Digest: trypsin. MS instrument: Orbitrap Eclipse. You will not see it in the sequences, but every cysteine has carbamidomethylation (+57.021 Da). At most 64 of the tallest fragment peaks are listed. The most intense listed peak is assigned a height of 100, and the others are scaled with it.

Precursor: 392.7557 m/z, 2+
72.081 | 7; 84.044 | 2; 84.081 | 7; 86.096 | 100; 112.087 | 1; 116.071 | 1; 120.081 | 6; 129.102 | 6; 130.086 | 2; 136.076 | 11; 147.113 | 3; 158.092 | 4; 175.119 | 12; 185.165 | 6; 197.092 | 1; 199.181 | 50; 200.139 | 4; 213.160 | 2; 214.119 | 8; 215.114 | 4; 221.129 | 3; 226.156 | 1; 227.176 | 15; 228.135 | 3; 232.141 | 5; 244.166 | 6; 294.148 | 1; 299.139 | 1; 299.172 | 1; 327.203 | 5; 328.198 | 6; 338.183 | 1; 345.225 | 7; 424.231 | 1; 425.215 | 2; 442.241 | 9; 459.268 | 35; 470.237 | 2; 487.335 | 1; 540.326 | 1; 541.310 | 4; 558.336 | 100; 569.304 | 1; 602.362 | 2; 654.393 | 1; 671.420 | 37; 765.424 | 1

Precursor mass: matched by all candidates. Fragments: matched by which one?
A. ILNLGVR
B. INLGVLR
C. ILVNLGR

C

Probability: 99%
Interpreted peaks: 72.081 immonium V, 86.096 immonium L/I, 112.087 immonium R-NH3, 158.092 y1-NH3, 175.119 y1, 185.165 internal LV-CO, 199.181 a2, 200.139 internal NL-CO, 213.160 internal LV, 214.119 internal VN, 215.114 y2-NH3, 227.176 b2, 228.135 internal NL, 232.141 y2, 327.203 internal LVN, 328.198 y3-NH3, 345.225 y3, 442.241 y4-NH3, 459.268 y4, 541.310 y5-NH3, 558.336 y5, 654.393 y6-NH3, 671.420 y6